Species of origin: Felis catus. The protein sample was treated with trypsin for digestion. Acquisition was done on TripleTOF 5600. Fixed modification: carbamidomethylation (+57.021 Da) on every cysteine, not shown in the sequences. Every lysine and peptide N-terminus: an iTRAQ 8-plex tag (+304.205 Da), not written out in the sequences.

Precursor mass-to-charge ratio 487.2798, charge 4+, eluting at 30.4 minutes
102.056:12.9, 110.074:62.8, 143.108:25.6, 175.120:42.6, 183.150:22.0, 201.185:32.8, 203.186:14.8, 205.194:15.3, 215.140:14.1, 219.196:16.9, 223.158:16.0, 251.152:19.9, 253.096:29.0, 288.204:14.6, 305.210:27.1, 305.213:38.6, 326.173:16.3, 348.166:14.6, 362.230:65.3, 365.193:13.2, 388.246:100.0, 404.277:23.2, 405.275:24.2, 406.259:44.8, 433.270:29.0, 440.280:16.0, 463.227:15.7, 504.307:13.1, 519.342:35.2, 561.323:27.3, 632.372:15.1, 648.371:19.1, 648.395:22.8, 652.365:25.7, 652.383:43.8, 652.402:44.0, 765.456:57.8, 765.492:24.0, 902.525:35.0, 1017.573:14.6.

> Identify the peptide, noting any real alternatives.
{"TLEAPLDHINLHIR": "99%"}

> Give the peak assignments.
[(175.120, "y1"), (288.204, "y2"), (652.383, "y5"), (902.525, "y7"), (1017.573, "y8"), (406.259, "b1"), (519.342, "b2"), (648.395, "b3"), (326.173, "int(PLD)"), (365.193, "int(HIN)"), (463.227, "int(PLDH)"), (102.056, "imm. E"), (110.074, "imm. H"), (305.213, "tag ion")]

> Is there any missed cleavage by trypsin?
Zero missed sites.